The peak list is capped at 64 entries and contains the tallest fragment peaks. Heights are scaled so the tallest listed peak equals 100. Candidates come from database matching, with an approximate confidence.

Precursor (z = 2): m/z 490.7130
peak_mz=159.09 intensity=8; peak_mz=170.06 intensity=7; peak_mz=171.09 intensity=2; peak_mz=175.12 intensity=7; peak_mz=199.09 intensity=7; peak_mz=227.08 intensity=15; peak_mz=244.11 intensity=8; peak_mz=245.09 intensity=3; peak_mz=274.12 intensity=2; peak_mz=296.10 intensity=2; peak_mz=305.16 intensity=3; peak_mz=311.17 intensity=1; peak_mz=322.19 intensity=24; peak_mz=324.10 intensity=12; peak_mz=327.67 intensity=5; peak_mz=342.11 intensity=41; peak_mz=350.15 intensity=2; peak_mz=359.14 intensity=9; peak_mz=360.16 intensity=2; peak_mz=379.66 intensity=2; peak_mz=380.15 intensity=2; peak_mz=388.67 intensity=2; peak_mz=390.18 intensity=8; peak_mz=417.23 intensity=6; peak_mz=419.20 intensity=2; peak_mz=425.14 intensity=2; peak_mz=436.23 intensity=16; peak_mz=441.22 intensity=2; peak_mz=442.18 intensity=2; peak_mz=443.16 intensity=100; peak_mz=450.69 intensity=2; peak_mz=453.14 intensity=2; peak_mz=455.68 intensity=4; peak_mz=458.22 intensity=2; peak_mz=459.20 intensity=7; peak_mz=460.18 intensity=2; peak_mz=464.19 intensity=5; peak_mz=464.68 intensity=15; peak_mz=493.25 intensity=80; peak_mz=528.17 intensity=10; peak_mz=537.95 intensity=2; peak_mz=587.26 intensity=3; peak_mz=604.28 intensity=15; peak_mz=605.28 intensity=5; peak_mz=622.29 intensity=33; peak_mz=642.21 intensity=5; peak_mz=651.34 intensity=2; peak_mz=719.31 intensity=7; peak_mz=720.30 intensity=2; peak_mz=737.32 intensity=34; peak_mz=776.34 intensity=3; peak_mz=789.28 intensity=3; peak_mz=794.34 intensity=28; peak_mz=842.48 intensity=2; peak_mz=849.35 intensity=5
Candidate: WGDEGNFR - very high
Modified residues: none | Chemical formula: C43H57N13O14 | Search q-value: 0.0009 | Measured neutral mass: 979.411 Da | Stretches of unproven order: none
Peak labels:
immonium W 159.09
y1 175.12
b2 244.11
y2-NH3 305.16
y2 322.19
b3 359.14
y6-H2O 2+ 360.16
y7-H2O 2+ 388.67
y3-NH3 419.20
y3 436.23
y4 493.25
y5-H2O 604.28
y5 622.29
b6-NH3 642.21
y6-H2O 719.31
y6 737.32
y7-H2O 776.34
b7-NH3 789.28
y7 794.34

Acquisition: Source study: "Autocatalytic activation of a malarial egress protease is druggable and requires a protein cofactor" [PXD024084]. Species of origin: Plasmodium falciparum 3D7. Schizont lysates were immunoprecipitated with anti-HA magnetic beads, separated by SDS-PAGE, and Coomassie bands were excised and digested in-gel with trypsin. Nano-LC on a C18 EasySpray column, DDA on an Orbitrap Fusion Lumos. Sample details: material: schizonts (in human erythrocytes); extract: anti-HA immunoprecipitate, SDS-PAGE gel band; fraction: gel band G. Enzyme used for proteolysis: trypsin. For these measurements the instrument was Orbitrap Fusion Lumos and fragmentation was done by CID.